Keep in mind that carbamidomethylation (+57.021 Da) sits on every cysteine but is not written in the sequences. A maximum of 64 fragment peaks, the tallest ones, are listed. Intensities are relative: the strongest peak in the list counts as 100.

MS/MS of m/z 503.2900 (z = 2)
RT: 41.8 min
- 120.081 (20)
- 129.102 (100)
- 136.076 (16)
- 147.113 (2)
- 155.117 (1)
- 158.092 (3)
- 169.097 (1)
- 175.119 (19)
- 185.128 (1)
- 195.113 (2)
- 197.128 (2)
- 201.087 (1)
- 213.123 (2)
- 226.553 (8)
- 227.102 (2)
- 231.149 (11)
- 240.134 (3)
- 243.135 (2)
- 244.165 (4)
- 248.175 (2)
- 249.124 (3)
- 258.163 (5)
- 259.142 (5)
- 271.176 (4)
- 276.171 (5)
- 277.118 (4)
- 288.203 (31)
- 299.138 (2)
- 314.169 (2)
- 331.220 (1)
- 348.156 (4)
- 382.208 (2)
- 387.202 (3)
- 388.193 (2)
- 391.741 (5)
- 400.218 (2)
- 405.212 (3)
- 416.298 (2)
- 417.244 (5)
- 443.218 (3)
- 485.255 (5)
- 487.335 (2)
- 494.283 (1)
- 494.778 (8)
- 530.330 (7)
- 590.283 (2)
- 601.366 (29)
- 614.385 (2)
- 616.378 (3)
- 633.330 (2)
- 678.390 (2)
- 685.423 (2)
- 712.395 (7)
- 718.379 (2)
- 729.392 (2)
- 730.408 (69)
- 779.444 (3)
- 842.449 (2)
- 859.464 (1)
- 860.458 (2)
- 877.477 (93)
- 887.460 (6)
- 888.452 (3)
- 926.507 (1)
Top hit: KFEALELR (99%)
Calculated mass: 1004.5655 Da | Error: -0.0 ppm | Intensity explained: 63% | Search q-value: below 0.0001 | Order not fixed by the main ion series: none
What each peak is:
- 120.081 (20) [immonium F]
- 129.102 (100) [?]
- 136.076 (16) [?]
- 147.113 (2) [?]
- 155.117 (1) [?]
- 158.092 (3) [y1-NH3]
- 169.097 (1) [?]
- 175.119 (19) [y1]
- 185.128 (1) [internal-AL]
- 195.113 (2) [?]
- 197.128 (2) [?]
- 201.087 (1) [internal-EA]
- 213.123 (2) [?]
- 226.553 (8) [?]
- 227.102 (2) [?]
- 231.149 (11) [?]
- 240.134 (3) [?]
- 243.135 (2) [internal-LE]
- 244.165 (4) [?]
- 248.175 (2) [a2]
- 249.124 (3) [internal-FE-CO]
- 258.163 (5) [b2-H2O]
- 259.142 (5) [b2-NH3]
- 271.176 (4) [y2-NH3]
- 276.171 (5) [b2]
- 277.118 (4) [internal-FE]
- 288.203 (31) [y2]
- 299.138 (2) [?]
- 314.169 (2) [internal-EAL]
- 331.220 (1) [?]
- 348.156 (4) [internal-FEA]
- 382.208 (2) [?]
- 387.202 (3) [b3-H2O]
- 388.193 (2) [?]
- 391.741 (5) [?]
- 400.218 (2) [y3-NH3]
- 405.212 (3) [b3]
- 416.298 (2) [?]
- 417.244 (5) [y3]
- 443.218 (3) [?]
- 485.255 (5) [?]
- 487.335 (2) [?]
- 494.283 (1) [parent-H2O++]
- 494.778 (8) [parent-NH3++]
- 530.330 (7) [y4]
- 590.283 (2) [?]
- 601.366 (29) [y5]
- 614.385 (2) [?]
- 616.378 (3) [?]
- 633.330 (2) [?]
- 678.390 (2) [?]
- 685.423 (2) [?]
- 712.395 (7) [y6-H2O]
- 718.379 (2) [b6]
- 729.392 (2) [?]
- 730.408 (69) [y6]
- 779.444 (3) [?]
- 842.449 (2) [?]
- 859.464 (1) [y7-H2O]
- 860.458 (2) [y7-NH3]
- 877.477 (93) [y7]
- 887.460 (6) [?]
- 888.452 (3) [?]
- 926.507 (1) [?]

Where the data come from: The material is from Fervidobacterium pennivorans DSM 9078. Proteins were extracted by bead-beating, briefly run into SDS-PAGE as a single band, alkylated and digested with trypsin. Peptides were analysed on an Orbitrap Exploris 480 in data-dependent mode and quantified by spectral counting. Protease for the digest: trypsin. Instrument | Orbitrap Exploris 480.